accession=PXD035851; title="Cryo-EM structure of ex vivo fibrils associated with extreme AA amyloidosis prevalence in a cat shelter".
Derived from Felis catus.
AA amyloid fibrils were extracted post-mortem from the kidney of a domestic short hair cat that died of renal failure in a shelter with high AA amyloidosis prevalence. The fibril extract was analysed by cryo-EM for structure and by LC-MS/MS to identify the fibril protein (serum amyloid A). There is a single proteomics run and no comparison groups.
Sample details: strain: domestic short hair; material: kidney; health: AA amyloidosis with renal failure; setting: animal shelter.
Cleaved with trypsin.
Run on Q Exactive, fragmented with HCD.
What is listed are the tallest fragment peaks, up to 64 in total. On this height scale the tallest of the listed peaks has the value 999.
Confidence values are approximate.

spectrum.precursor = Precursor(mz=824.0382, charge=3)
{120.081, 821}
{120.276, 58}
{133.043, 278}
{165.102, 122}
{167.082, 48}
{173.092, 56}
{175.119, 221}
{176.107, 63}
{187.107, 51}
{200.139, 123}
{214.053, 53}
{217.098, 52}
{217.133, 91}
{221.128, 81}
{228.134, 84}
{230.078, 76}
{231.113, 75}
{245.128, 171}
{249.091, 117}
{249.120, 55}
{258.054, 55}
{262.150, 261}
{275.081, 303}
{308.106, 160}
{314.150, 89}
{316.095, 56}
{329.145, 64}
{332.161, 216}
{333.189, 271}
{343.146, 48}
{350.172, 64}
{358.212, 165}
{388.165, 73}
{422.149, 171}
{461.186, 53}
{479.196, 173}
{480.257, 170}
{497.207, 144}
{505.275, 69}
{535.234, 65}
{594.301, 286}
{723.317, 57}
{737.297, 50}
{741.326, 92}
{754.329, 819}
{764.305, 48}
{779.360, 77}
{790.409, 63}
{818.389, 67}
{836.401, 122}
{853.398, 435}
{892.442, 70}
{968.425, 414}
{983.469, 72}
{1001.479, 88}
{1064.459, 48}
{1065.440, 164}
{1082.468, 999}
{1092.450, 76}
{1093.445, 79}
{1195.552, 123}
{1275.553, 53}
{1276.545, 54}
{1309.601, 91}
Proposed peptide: FTTM(ox)PFLFC(cam)NINDVC(cam)NFASR, probability 99%
Calculated mass: 2469.0916 Da
Intensity explained: 86%
Bond coverage: 16 of 19
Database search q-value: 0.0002
Source protein: Collagen IV NC1 domain-containing protein (COL4A3, A0ABI7ZXJ9)
Location: 1497-1516
Taxon: Felis catus
Measured neutral mass: 2469.093 Da
Annotated peaks: 175.119 = y_1; 262.150 = y_2; 333.189 = y_3; 480.257 = y_4; 594.301 = y_5; 754.329 = y_6; 853.398 = y_7; 968.425 = y_8; 1082.468 = y_9; 1195.552 = y_10; 1309.601 = y_11; 249.120 = b_2; 350.172 = b_3; 497.207 = b_4; 741.326 = b_6; 1001.479 = b_8; 1275.553 = b_10; 245.128 = y_2-NH3; 737.297 = y_6-NH3; 1064.459 = y_9-H2O; 1065.440 = y_9-NH3; 231.113 = b_2-H2O; 332.161 = b_3-H2O; 479.196 = b_4-H2O; 723.317 = b_6-H2O; 790.409 = b_7-CH4SO; 836.401 = b_7-H2O; 983.469 = b_8-H2O; 221.128 = a_2; 200.139 = NI-CO internal; 228.134 = NI internal; 230.078 = ND internal; 249.091 = TM(ox) internal; 275.081 = C(cam)N internal; 308.106 = FC(cam) internal; 329.145 = NDV internal; 358.212 = PFL internal; 388.165 = C(cam)NI internal; 422.149 = FC(cam)N internal; 535.234 = LFC(cam)N internal; 779.360 = PFLFC(cam)N internal; 120.081 = immonium F; 133.043 = immonium C(cam)